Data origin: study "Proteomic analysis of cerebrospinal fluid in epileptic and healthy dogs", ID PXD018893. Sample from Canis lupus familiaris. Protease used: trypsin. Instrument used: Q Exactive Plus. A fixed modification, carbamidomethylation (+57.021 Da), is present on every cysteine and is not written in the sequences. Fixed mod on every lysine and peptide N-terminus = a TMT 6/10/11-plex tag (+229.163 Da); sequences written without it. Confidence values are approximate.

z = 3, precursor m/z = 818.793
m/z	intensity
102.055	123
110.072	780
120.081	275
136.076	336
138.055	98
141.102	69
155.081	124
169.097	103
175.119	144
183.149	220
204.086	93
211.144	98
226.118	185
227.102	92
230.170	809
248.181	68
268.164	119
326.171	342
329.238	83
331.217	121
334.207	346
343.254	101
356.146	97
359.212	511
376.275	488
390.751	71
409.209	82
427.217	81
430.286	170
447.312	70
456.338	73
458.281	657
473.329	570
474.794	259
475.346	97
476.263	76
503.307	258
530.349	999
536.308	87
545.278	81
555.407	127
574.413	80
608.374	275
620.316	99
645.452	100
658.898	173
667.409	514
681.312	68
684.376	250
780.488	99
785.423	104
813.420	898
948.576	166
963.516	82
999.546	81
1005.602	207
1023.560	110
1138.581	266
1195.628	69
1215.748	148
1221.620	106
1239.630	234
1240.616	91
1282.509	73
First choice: EVPEEPIDTPLGPALHGPK, probability 99%
Mods: only the fixed ones | Molecular formula: C106[13C]8H182N24[15N]2O33 | Calculated mass: 2453.3572 Da | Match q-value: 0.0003 | Measured neutral mass: 2453.357 Da | Order not shown by the fragments: P3-E4, P6-I7, P10-L11, P13-A14
Annotation:
102.055  imm E
110.072  imm H
141.102  internal PA-CO
155.081  internal GP
169.097  internal PA
183.149  internal PI-CO
211.144  internal PI
226.118  internal GPA
227.102  internal PE
230.170  whole tag
268.164  internal PLG
326.171  internal VPE
331.217  a1
334.207  y4++
356.146  internal PEE
359.212  b1
376.275  y1
390.751  y5++
427.217  internal PIDT
430.286  a2
458.281  b2
473.329  y2
474.794  y7++
476.263  internal PALHG
503.307  y8++
530.349  y3
608.374  y10++
658.898  y11++
667.409  y4
681.312  internal PEEPID
684.376  b4
780.488  y5
785.423  a5
813.420  b5
948.576  y7
1005.602  y8
1023.560  b7
1138.581  b8
1215.748  y10
1221.620  b9-H2O
1239.630  b9